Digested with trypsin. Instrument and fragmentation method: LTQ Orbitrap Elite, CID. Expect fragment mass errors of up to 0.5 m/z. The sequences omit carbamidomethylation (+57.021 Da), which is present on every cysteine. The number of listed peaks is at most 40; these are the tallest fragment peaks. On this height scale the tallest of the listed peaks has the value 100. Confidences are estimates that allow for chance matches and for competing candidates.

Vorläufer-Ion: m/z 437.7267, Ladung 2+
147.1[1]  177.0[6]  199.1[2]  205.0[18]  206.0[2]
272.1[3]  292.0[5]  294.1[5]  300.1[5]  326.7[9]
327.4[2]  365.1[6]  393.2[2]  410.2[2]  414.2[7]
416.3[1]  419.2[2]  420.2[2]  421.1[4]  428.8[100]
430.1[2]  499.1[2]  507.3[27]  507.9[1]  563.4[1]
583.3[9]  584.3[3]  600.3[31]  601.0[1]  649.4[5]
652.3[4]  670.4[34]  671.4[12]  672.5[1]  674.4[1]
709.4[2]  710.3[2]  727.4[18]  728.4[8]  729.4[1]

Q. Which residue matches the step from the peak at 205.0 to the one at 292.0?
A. With a residue mass of 87.0, serine (S) matches the gap of 87.0.

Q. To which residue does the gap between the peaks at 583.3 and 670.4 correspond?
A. Subtraction gives 87.1, which matches the residue mass of serine (S) (87.0).

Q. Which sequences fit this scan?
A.
1. FGSFAAFK | 99%

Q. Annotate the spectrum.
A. 147.1 (y1), 177.0 (a2), 205.0 (b2), 292.0 (b3), 294.1 (y2), 326.7 (y6-H2O++), 365.1 (y3), 421.1 (b4-H2O), 428.8 (p-H2O++), 583.3 (y5), 584.3 (y5 iso1), 652.3 (y6-H2O), 670.4 (y6), 671.4 (y6 iso1), 727.4 (y7)

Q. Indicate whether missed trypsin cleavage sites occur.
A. No missed cleavages.

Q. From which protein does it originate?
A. Superoxide dismutase (HNR31_000242, A0A7W0BXE2), residues 109 to 116.